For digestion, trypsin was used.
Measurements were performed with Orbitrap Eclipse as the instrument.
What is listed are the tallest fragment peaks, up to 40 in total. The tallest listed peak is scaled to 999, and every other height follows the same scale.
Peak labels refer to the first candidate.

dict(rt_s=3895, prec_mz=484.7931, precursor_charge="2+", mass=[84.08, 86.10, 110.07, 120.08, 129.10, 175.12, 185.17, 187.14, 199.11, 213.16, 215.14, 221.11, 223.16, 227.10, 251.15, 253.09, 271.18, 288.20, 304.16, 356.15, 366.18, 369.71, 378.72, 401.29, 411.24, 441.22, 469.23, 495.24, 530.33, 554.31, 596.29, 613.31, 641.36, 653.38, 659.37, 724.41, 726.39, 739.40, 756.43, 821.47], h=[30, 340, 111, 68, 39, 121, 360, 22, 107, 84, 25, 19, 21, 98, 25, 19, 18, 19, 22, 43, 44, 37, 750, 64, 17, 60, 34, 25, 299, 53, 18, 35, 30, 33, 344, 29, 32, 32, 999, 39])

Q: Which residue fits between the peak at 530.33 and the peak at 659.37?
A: A difference of 129.04 is observed; it matches glutamate (E), residue mass 129.04.

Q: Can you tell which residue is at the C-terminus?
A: Arginine (R)

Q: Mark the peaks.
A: y(1) at 175.12, y(2) at 288.20, y(3) at 401.29, y(4) at 530.33, y(5) at 659.37, y(6) at 756.43, y(6)^2 at 378.72, b(2) at 213.16, y(2)-17 at 271.18, y(5)-18 at 641.36, y(6)-17 at 739.40, y(6)-18^2 at 369.71, a(2) at 185.17, internal PE-28 at 199.11, internal PE at 227.10, internal PEE at 356.15, internal LPEE at 469.23, imm. L/I at 86.10

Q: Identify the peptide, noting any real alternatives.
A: VLPEELLR - 99%

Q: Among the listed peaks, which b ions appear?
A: b2.

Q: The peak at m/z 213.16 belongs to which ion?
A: The ion b(2) gives the peak at m/z 213.16; it corresponds to the first 2 residues (VL), charge 1+.

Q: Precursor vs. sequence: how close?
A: Calculated m/z 484.7924 implies an error of +1.5 ppm.